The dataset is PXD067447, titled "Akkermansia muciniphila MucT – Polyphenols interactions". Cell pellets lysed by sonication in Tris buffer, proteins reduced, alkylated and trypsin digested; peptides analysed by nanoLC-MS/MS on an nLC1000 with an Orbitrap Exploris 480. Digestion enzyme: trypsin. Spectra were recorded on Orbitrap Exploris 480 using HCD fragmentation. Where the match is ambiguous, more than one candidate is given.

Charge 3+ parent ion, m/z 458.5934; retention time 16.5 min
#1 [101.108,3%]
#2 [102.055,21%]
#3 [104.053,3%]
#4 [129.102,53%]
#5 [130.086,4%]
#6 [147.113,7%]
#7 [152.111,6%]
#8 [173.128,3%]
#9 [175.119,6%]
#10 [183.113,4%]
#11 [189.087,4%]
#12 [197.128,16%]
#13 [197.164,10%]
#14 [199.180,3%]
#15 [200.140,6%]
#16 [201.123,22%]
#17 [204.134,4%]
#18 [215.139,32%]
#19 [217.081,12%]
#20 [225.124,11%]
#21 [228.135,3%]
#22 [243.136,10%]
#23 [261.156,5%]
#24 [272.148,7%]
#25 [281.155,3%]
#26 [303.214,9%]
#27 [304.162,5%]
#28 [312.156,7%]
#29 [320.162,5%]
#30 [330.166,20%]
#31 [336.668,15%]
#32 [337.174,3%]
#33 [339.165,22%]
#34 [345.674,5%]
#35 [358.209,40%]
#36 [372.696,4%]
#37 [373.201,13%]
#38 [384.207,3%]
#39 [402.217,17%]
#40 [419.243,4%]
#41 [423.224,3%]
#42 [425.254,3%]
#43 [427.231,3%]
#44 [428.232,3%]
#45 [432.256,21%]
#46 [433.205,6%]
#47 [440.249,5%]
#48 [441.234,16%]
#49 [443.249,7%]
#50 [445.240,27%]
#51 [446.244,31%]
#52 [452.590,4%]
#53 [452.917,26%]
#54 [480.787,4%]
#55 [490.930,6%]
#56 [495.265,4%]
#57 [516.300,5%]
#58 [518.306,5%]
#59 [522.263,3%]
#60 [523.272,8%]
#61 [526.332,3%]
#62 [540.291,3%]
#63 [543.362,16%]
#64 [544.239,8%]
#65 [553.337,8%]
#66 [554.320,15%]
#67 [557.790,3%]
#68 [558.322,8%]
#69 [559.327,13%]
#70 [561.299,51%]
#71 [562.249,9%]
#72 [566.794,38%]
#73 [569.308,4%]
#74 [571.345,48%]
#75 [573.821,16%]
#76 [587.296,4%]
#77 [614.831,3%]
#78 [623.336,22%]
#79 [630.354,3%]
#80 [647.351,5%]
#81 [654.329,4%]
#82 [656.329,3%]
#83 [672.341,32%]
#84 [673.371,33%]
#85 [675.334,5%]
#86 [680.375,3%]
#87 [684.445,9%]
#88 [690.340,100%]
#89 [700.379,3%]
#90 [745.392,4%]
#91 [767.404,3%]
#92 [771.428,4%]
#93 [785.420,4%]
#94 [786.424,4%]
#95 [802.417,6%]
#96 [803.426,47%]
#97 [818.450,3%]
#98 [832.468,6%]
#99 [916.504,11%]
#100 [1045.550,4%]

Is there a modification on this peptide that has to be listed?
No.

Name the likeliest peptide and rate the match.
KLSEILEEERK - 99%

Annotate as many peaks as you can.
y1 (147.113); y2 (303.214); y2^2 (152.111); y3 (432.256); y4 (561.299); y4^2 (281.155); y5 (690.340); y5^2 (345.674); y6 (803.426); y6^2 (402.217); y7 (916.504); y8 (1045.550); y8^2 (523.272); y9^2 (566.794); y10^2 (623.336); b5 (571.345); y1-H2O (129.102); y1-NH3 (130.086); y4-H2O^2 (272.148); y5-H2O^2 (336.668); y6-H2O (785.420); y9-H2O^2 (557.790); y10-NH3^2 (614.831); b4-H2O (440.249); b4-NH3 (441.234); b5-H2O (553.337); b5-NH3 (554.320); a1 (101.108); precursor-H2O^3 (452.590); precursor-NH3^3 (452.917); int LS-CO (173.128); int LS-H2O (183.113); int SE-CO (189.087); int LS (201.123); int SE (217.081); int LSE-H2O (312.156); int LSE (330.166); int LSEI (443.249); int EEER (544.239); immonium E (102.055)
Probably mixed in: ELNLSPGGK (2+), giving y2 (204.134); b2 (243.136); y3 (261.156); y4 (358.209); y5 (445.240); y6 (558.322)